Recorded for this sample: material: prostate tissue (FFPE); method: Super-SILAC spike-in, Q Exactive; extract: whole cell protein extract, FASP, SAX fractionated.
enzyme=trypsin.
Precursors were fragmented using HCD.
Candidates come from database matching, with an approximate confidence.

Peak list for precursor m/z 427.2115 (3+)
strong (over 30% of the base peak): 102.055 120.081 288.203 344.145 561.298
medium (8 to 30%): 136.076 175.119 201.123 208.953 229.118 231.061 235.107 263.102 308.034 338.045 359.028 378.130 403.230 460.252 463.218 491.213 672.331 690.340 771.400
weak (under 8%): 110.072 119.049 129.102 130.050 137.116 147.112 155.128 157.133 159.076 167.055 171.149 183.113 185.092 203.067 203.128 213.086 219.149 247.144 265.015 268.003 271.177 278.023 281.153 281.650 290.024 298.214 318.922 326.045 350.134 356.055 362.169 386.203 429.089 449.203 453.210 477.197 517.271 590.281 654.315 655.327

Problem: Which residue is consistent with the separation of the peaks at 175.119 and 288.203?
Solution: The gap equals 113.084 and corresponds to leucine or isoleucine (L/I), which has a residue mass of 113.084.

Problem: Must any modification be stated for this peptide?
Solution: Negative.

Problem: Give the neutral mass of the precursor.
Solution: With 1.00728 as the proton mass, (m/z − 1.00728) × 3 = 1278.613 Da.

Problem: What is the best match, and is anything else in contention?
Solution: LDDFVETGDIR (0.99)

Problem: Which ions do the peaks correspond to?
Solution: 175.12 is y1; 288.20 is y2; 403.23 is y3; 460.25 is y4; 561.30 is y5; 281.15 is y5^2; 690.34 is y6; 229.12 is b2; 344.15 is b3; 491.21 is b4; 590.28 is b5; 271.18 is y2-NH3; 386.20 is y3-NH3; 672.33 is y6-H2O; 771.40 is y7-H2O; 201.12 is a2; 463.22 is a4; 159.08 is int TG; 203.07 is int DD-CO; 219.15 is int FV-CO; 231.06 is int DD; 235.11 is int DF-CO; 247.14 is int FV; 263.10 is int DF; 362.17 is int DFV; 378.13 is int DDF; 477.20 is int DDFV; 102.06 is imm. E; 120.08 is imm. F